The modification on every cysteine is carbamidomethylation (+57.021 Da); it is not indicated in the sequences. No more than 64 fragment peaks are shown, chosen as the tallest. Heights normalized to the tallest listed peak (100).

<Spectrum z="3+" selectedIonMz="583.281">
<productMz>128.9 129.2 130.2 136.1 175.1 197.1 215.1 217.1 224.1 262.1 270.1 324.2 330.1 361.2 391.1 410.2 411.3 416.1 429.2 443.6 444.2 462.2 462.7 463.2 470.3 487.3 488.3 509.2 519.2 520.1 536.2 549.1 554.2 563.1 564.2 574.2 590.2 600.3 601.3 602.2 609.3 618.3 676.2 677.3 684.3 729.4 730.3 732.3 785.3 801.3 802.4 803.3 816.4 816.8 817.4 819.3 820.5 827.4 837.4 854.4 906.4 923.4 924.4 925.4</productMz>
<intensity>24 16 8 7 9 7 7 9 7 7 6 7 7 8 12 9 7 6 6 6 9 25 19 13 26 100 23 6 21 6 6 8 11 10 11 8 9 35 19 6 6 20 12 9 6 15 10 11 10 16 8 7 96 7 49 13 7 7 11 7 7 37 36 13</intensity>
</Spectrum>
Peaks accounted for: 175.1: y1 | 262.1: b2 | 391.1: b3 | 410.2: b8^2 | 444.2: b4-18 | 462.2: b4 | 470.3: y4-17 | 487.3: y4 | 488.3: y4+i | 519.2: b5 | 520.1: b5+i | 590.2: a6 | 600.3: y5 | 618.3: b6 | 729.4: y6 | 732.3: b7 | 801.3: b8-18 | 802.4: b8-18+i | 816.4: y7 | 819.3: b8 | 820.5: b8+i
Best match: NM[Oxidation]EAGVNSISEIPSQR
Assignment confidence: very strong, 99%
Could also be: none in contention
Molecular formula: C70H118N22O28S
Monoisotopic mass: 1746.8207 Da
Intensity explained: 49%
Bond coverage: 12 of 15
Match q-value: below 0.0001
Source protein: Beta-ketoacyl synthase (Tery_3819, Q10Y11)
Residues: 31-46
Protein's organism: Trichodesmium erythraeum
Precursor neutral mass: 1746.821 Da

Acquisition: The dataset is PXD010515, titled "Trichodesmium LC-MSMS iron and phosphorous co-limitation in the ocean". The material is from Trichodesmium erythraeum IMS101. Recorded for this sample: strain: IMS101. Digestion: trypsin. The spectra were recorded on Orbitrap Fusion. Fragment tolerance: 0.5 m/z.